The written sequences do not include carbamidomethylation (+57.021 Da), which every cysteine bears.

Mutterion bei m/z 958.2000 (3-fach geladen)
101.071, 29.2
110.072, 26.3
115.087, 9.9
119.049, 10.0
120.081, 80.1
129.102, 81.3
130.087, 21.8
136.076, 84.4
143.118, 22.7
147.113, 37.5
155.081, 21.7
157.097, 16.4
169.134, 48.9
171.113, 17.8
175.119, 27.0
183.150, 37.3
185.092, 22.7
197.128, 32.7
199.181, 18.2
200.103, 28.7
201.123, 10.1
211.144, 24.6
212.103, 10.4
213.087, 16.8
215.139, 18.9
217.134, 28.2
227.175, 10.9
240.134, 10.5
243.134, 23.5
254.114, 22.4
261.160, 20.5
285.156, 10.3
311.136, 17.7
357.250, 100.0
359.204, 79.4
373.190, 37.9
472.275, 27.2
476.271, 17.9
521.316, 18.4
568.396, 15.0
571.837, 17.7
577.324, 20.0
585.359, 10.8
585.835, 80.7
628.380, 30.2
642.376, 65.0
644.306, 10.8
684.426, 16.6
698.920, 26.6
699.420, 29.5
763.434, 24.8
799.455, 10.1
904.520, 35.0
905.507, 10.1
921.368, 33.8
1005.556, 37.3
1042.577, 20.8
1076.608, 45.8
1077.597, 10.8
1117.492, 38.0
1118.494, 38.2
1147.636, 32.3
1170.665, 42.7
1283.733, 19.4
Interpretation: KGIIRPGTAFELLEAQ[Deamidated]AATGYVIDPIK [0.80] or KGIIRPGTAFELLEAQAATGYVIDPIK picked at isotope +1 [0.15]
The extra dalton could be deamidation or an isotope peak.
Taxon: Homo sapiens
Assigned peaks for the leading candidate: 120.081 (imm. F), 129.102 (y1-18), 130.087 (y1-17), 136.076 (imm. Y), 143.118 (internal GI-28), 147.113 (y1), 155.081 (internal PG), 171.113 (internal GI), 183.150 (internal PI-28), 185.092 (internal DP-28), 199.181 (internal II-28), 211.144 (internal PI), 213.087 (internal DP), 215.139 (internal EL-28), 227.175 (internal II), 243.134 (internal EL), 357.250 (y3), 472.275 (y4), 521.316 (b10^2+), 568.396 (b5), 577.324 (b11-17^2+), 585.359 (y5), 585.835 (b11^2+), 642.376 (b12^2+), 684.426 (y6), 698.920 (b13^2+), 699.420 (b13^2+ 13C), 763.434 (b14^2+), 904.520 (y8), 1005.556 (y9), 1076.608 (y10), 1147.636 (y11), 1170.665 (b11), 1283.733 (b12)

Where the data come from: The analysed material came from Homo sapiens. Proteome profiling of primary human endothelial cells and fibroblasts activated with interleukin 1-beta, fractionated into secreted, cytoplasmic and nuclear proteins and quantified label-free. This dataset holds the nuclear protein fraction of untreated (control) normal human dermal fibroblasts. Sample conditions: material: primary fibroblasts; treatment: untreated control; extract: nuclear protein fraction; method: LC-MS/MS Q Exactive, data-dependent, label-free. The protein sample was treated with trypsin for digestion. Peptide fragmentation: HCD.